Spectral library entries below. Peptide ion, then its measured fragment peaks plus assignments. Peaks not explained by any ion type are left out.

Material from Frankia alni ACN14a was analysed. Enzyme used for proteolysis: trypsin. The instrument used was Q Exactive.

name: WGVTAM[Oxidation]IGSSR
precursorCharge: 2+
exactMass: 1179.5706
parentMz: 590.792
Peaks
86.0971 | 100% imm(L/I)
104.0535 | 25% imm(M)
159.0916 | 79% imm(W)
175.1193 | 84% y1
244.1092 | 71% b2
343.1759 | 14% b3
406.2061 | 38% y4
519.2918 | 17% y5
582.2819 | 22% p-NH3 2+
602.3264 | 18% y6-CH4SO
666.3243 | 15% y6
673.3614 | 25% y7-CH4SO
737.3614 | 25% y7
774.4104 | 42% y8-CH4SO
838.4091 | 50% y8
937.4774 | 25% y9
994.5007 | 23% y10
Certainty: confident

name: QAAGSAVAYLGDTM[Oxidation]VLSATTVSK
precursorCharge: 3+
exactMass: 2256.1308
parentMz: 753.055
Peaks
171.1130 | 11% AV internal
172.1078 | 12% a2
200.1031 | 20% b2
207.1129 | 11% AY-CO internal
234.1449 | 52% y2
235.1076 | 12% AY internal
242.1500 | 15% AVA internal
249.0910 | 15% TM[Oxidation] internal
254.1136 | 15% b3-NH3
271.1404 | 12% b3
311.1346 | 16% b4-NH3
333.2130 | 15% y3
434.2615 | 21% y4
468.2188 | 13% b6-H2O
469.2048 | 15% b6-NH3
486.2294 | 14% b6
535.3084 | 29% y5
567.2884 | 20% b7-H2O
568.2755 | 24% b7-NH3
585.2995 | 27% b7
606.3484 | 30% y6
638.3263 | 41% b8-H2O
656.3366 | 53% b8
693.3777 | 94% y7
801.3894 | 35% b9-H2O
806.4628 | 100% y8
819.3999 | 29% b9
905.5330 | 51% y9
914.4751 | 12% b10-H2O
932.4816 | 11% b10
988.5741 | 12% y10-CH4SO
1052.5573 | 17% y10
1261.6675 | 26% y13-CH4SO
1325.6641 | 33% y13
Certainty: fairly confident

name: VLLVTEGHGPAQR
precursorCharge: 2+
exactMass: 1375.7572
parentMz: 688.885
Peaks
102.0557 | 5% imm(E)
110.0718 | 10% imm(H)
159.0752 | 4% EG-CO internal
175.1191 | 21% y1
185.1650 | 51% a2
187.0704 | 5% EG internal
201.1217 | 4% VT internal
213.1599 | 100% b2
227.1751 | 7% LL internal
303.1749 | 4% y2
326.2439 | 48% b3
333.1743 | 4% y6 2+
361.6868 | 6% y7 2+
425.2427 | 3% b8 2+
425.3076 | 4% b4
471.2690 | 13% y4
476.7334 | 24% y9 2+
526.2677 | 21% y10 2+
528.2891 | 33% y5
582.8098 | 29% y11 2+
639.3521 | 11% y12 2+
665.3467 | 18% y6
679.8813 | 8% p-H2O 2+
705.3426 | 3% y7-NH3
722.3700 | 38% y7
851.4122 | 24% y8
935.4254 | 4% y9-NH3
952.4600 | 77% y9
1034.5010 | 3% y10-NH3
1051.5272 | 37% y10
1147.5829 | 2% y11-NH3
1164.6125 | 22% y11
Certainty: confident

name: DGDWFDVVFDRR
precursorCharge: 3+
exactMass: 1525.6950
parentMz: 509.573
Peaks
112.0874 | 7% imm(R-NH3)
120.0811 | 26% imm(F)
145.0609 | 40% a2
159.0918 | 95% imm(W)
166.1138 | 24% y2 2+
173.0561 | 46% b2
175.1191 | 50% y1
187.1081 | 8% DV-CO internal
215.1030 | 6% DV internal
263.1024 | 11% FD internal
270.0720 | 5% b3-H2O
274.1188 | 12% DW-CO internal
288.0825 | 19% b3
302.1144 | 8% DW internal
313.2094 | 10% y2-H2O
331.2199 | 45% y2
346.6961 | 10% y5 2+
362.1712 | 15% FDV internal
396.2296 | 74% y6 2+
449.1844 | 5% DWF internal
453.7436 | 41% y7 2+
461.2403 | 5% FDVV internal
527.2779 | 100% y8 2+
576.2897 | 16% y4-NH3
593.3139 | 5% y4
611.8056 | 6% y9-NH3 2+
620.3179 | 60% y9 2+
675.3588 | 11% y5-NH3
677.8300 | 20% y10 2+
706.3415 | 8% y11 2+
706.8439 | 8% y11 2+ isotope
774.4255 | 5% y6-NH3
889.4547 | 7% y7-NH3
Certainty: confident

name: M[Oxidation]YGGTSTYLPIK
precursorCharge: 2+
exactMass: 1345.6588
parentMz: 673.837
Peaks
129.1027 | 32% y1-H2O
130.0863 | 15% y1-NH3
136.0759 | 42% imm(Y)
147.1131 | 42% y1
247.1067 | 6% b2-CH4SO
260.1969 | 5% y2
283.1112 | 94% a2
311.1052 | 28% b2
357.2494 | 100% y3
368.1268 | 10% b3
470.3331 | 15% y4
641.8369 | 10% p-CH4SO 2+
821.4818 | 17% y7
922.5190 | 6% y8
979.5458 | 17% y9
1036.5631 | 44% y10
Certainty: confident

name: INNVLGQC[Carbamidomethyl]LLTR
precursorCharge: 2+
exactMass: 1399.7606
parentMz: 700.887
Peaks
101.0716 | 7% imm(Q)
143.1183 | 7% LG-CO internal
158.0922 | 6% y1-NH3
171.1122 | 7% LG internal
175.1180 | 35% y1
185.1651 | 6% VL-CO internal
186.1237 | 15% NV-CO internal
197.1283 | 6% LT-H2O internal
211.1074 | 7% b2-NH3
213.1595 | 8% VL internal
214.1188 | 9% NV internal
215.1393 | 10% LT internal
228.1345 | 41% b2
229.0931 | 16% NN internal
276.1670 | 9% y2
325.1505 | 5% b3-NH3
328.1616 | 19% NNV internal
342.1772 | 50% b3
389.2517 | 5% y3
413.2482 | 17% a4
441.2465 | 16% b4
662.3657 | 13% y5
790.4268 | 10% y6
830.4213 | 8% y7-NH3
847.4465 | 93% y7
960.5306 | 100% y8
1059.5989 | 16% y9
1173.6400 | 17% y10
Certainty: confident